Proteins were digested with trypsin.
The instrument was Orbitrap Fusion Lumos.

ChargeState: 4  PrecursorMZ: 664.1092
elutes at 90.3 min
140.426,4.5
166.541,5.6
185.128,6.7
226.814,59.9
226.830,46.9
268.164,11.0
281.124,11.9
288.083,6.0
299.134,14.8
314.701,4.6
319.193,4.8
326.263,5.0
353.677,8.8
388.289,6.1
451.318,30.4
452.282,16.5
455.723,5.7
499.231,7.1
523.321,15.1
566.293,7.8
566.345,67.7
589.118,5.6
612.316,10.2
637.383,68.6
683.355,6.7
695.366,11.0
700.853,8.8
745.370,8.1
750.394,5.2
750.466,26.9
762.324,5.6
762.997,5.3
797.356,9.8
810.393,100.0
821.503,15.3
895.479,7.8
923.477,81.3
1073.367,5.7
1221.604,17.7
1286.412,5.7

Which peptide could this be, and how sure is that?
[TMTpro]-FAGDDLPSNPVAC[Carbamidomethyl]ALAIADK[TMTpro] - confident

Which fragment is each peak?
int AL at 185.128, int PVA at 268.164, int PSN-H2O at 281.124, int GDD at 288.083, int PSN at 299.134, y3^2+ at 319.193, y1 at 451.318, b1 at 452.282, int PVAC[Carbamidomethyl]A at 499.231, b2 at 523.321, int PSNPVA at 566.293, y2 at 566.345, int PVAC[Carbamidomethyl]AL at 612.316, y3 at 637.383, b4 at 695.366, y4 at 750.466, b5 at 810.393, y5 at 821.503, a6 at 895.479, b6 at 923.477, b9 at 1221.604

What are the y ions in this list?
y1, y2, y3, y4 and y5.